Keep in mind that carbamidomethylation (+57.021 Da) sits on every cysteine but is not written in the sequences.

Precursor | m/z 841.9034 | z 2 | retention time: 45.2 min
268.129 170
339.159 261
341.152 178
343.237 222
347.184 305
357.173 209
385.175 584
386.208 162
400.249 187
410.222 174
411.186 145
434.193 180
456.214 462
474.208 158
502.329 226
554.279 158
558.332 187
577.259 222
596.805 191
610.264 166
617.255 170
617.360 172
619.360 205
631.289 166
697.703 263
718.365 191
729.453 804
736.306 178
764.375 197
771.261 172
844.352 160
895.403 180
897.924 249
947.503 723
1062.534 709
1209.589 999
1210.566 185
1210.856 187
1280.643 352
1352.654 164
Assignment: ETTAAFDGCLDTLLR 0.90
Elemental formula: C71H115N19O26S
Calculated monoisotopic mass: 1681.7981 Da
Mass error: -3.5 ppm
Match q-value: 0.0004
Annotated peaks:
m/z 502.329: y4
m/z 617.360: y5
m/z 947.503: y8
m/z 1062.534: y9
m/z 1209.589: y10
m/z 1280.643: y11
m/z 736.306: b7
m/z 385.175: b4-18
m/z 456.214: b5-18

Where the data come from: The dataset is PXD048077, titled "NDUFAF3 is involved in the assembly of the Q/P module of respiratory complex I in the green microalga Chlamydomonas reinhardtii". Organism(s): Chlamydomonas reinhardtii. The protease used was trypsin. These spectra were measured on Q Exactive.